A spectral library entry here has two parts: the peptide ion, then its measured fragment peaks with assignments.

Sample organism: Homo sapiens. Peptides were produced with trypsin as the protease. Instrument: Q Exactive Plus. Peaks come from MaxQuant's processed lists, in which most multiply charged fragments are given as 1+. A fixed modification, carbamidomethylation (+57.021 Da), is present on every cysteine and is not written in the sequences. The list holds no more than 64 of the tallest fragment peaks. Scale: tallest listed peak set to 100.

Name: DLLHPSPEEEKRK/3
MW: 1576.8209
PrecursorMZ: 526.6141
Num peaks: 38
110.072 12 imm H
129.103 4 y1-H2O
158.654 2
185.093 2 int PS
201.123 14 a2
223.155 1 int LH-CO
229.118 12 b2
234.124 2
235.119 3 int HP
251.150 6 int LH
280.679 2 y4^2
336.195 1 y5-H2O^2
342.202 1 b3
345.202 1 y5^2
431.308 1 y3
451.263 2 a4
460.252 1
479.262 8 b4
486.244 1
518.239 2
634.647 1
663.341 1 b6
689.395 4 y5
753.400 5
835.371 2
889.439 1 b8
915.489 14 y7
1002.520 5 y8
1081.565 5 y9-H2O
1099.574 61 y9
1108.540 1
1218.621 9 y10-H2O
1236.634 33 y10
1349.717 16 y11
1449.733 7
1462.803 4 y12
1559.811 15
1577.829 100 prec
Reliability: secure